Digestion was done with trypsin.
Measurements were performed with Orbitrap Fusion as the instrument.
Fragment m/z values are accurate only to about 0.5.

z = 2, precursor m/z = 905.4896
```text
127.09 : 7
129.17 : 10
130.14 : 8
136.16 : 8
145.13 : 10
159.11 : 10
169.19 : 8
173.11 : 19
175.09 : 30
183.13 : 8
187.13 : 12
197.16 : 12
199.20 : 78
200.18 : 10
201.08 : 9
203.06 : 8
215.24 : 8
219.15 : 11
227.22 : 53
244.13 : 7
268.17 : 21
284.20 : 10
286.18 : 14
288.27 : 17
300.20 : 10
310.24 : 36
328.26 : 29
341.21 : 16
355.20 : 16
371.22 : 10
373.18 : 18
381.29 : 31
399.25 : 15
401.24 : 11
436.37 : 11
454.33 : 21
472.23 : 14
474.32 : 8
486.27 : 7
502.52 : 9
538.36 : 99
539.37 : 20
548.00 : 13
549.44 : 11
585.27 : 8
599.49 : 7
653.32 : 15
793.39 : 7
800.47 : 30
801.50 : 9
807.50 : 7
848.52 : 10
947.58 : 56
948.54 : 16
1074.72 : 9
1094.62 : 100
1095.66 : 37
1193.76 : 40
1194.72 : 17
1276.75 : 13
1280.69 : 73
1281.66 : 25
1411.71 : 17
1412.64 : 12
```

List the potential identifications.
ILTAMSVFFFDHLLR 0.99

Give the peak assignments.
1094.62,y8+
538.36,y4+
199.20,a2+
1280.69,y10+
947.58,y7+
227.22,b2+
1193.76,y9+
1095.66,y8+ 13C
310.24,b3-H2O+
381.29,b4-H2O+
175.09,y1+
800.47,y6+
328.26,b3+
1281.66,y10+ 13C
539.37,y4+ 13C
1194.72,y9+ 13C
1411.71,y11+
288.27,y2+
948.54,y7+ 13C
653.32,y5+
399.25,b4+
548.00,y8++
1412.64,y11+ 13C
401.24,y3+
300.20,a3+
371.22,a4+
801.50,y6+ 13C
474.32,y7++
599.49,b6-H2O+

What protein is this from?
Phosphoribosylaminoimidazole-succinocarboxamide synthase (purC, A0R4I0), residues 52 to 66.

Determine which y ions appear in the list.
y1, y2, y3, y4, y5, y6, y7, y8, y9, y10 and y11.